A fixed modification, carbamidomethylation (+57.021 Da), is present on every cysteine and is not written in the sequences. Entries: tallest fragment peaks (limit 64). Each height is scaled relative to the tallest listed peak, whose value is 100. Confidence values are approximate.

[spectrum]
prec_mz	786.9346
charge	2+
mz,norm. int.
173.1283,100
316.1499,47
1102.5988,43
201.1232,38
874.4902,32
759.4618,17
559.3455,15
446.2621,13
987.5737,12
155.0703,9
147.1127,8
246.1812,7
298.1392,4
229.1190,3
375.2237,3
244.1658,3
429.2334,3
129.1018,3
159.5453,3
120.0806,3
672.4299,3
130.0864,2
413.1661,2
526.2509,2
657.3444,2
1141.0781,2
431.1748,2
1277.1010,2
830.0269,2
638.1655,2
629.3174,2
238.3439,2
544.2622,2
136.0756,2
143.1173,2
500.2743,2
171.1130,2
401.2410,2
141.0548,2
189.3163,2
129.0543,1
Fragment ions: 147.1127 is y1 | 246.1812 is y2 | 375.2237 is y3 | 446.2621 is y4 | 559.3455 is y5 | 672.4299 is y6 | 759.4618 is y7 | 874.4902 is y8 | 987.5737 is y9 | 1102.5988 is y10 | 129.1018 is y1-H2O | 130.0864 is y1-NH3 | 429.2334 is y4-NH3 | 298.1392 is internal-LDS-H2O | 316.1499 is internal-LDS | 431.1748 is internal-DLDS
Likeliest peptide: SRNLDLDSIIAEVK [99%]
PTMs: none
Theoretical neutral mass: 1571.8519 Da
Mass error: +1.8 ppm
Cleavages seen: 10 of 13
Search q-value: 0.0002
Species: Homo sapiens
Cleavage: one end was not made by the enzyme

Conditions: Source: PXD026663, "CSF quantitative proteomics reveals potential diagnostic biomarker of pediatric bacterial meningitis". The sample under study is from Homo sapiens. The sample: material: cerebrospinal fluid. Proteolysis was carried out with trypsin. The spectra were recorded on Q Exactive. Processing: isotope clusters collapsed and converted to charge 1; other peaks left as measured.